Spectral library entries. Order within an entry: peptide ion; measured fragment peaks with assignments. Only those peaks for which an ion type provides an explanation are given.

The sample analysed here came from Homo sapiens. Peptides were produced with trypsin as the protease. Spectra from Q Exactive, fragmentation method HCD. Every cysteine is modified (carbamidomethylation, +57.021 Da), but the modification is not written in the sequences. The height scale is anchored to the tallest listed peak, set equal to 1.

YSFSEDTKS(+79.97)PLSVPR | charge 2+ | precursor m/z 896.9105
120.0807|0.340 [imm F]
136.0754|0.213 [imm Y]
175.1187|0.117 [y(1)]
207.1119|0.045 [int. SF-CO]
223.1075|0.102 [a(2)]
233.0919|0.053 [b(2)-H2O]
235.1062|0.076 [int. SF]
251.1024|0.139 [b(2)]
255.1447|0.093 [y(2)-NH3]
272.1712|0.557 [y(2)]
371.2396|0.218 [y(3)]
380.1604|0.140 [b(3)-H2O]
458.2707|0.267 [y(4)]
467.1925|0.059 [b(4)-H2O]
479.1766|0.078 [int. FSED]
532.7778|0.057 [y(9)++]
649.3394|0.111 [y(12)-H3PO4++]
668.4068|0.967 [y(6)]
698.3270|0.107 [y(12)++]
722.8741|0.128 [y(13)-H3PO4++]
729.2696|0.083 [b(6)]
737.4280|0.801 [y(7)-H3PO4]
766.3879|0.122 [y(14)-H3PO4++]
771.8613|0.153 [y(13)++]
812.3060|0.080 [b(7)-H2O]
815.3734|0.117 [y(14)++]
817.3971|0.069 [y(7)-H2O]
830.3138|0.079 [b(7)]
835.4044|0.120 [y(7)]
847.9200|1.000 [parent-H3PO4++]
865.5242|0.154 [y(8)-H3PO4]
887.9004|0.179 [parent-H2O++]
940.4037|0.063 [b(8)-H2O]
958.4117|0.135 [b(8)]
963.4980|0.053 [y(8)]
966.5696|0.195 [y(9)-H3PO4]
1027.4332|0.222 [b(9)-H3PO4]
1064.5491|0.122 [y(9)]
1081.5970|0.225 [y(10)-H3PO4]
1179.5786|0.098 [y(10)]
1210.6399|0.109 [y(11)-H3PO4]
1297.6720|0.161 [y(12)-H3PO4]
1395.6473|0.084 [y(12)]
1423.6740|0.068 [b(13)-H3PO4]
1444.7285|0.049 [y(13)-H3PO4]
Estimated probability: 99%